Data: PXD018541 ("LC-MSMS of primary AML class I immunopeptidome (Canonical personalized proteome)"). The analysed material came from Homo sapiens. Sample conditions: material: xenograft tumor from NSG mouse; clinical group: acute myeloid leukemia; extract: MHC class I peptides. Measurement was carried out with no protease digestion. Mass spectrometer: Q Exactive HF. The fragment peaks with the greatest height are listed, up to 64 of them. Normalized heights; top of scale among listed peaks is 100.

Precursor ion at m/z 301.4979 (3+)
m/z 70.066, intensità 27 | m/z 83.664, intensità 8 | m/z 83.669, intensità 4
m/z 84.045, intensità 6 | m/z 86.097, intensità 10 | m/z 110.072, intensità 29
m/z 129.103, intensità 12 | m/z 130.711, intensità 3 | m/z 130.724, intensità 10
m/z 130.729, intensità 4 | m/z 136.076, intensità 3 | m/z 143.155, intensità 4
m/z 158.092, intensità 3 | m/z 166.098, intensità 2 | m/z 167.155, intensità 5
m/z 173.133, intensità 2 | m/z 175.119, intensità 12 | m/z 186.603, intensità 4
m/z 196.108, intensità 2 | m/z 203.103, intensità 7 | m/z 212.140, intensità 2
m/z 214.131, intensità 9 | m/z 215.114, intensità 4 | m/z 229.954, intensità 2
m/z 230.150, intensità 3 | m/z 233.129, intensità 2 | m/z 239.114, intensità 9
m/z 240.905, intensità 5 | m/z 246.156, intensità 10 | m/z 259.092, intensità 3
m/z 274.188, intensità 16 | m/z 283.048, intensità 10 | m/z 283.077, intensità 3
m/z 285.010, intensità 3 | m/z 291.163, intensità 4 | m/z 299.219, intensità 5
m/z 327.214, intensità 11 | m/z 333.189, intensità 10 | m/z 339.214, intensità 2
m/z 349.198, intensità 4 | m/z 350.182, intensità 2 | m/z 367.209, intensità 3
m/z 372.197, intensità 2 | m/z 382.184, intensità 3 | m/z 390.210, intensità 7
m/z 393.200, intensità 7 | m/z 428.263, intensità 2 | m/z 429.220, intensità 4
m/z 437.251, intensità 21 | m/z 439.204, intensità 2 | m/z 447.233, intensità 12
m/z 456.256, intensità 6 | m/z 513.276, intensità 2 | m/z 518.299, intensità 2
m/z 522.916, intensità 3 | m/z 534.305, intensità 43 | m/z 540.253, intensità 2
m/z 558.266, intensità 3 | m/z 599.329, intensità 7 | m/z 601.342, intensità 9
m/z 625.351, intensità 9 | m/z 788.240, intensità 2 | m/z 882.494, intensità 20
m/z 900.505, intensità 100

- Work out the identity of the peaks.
  y1: 175.12
y2: 246.16
y3: 333.19
y4: 390.21
y5: 447.23
b2: 214.13
b3: 327.21
b4: 456.26
b5: 513.28
y1-NH3: 158.09
y4-H2O: 372.20
y4-H2O++: 186.60
y5-H2O: 429.22
y5-H2O++: 215.11
y6-H2O: 558.27
a3: 299.22
a4: 428.26
immonium E-H2O: 84.05
immonium L/I: 86.10

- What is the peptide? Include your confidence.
  GRLEGGSAR
Chance of being right: 98%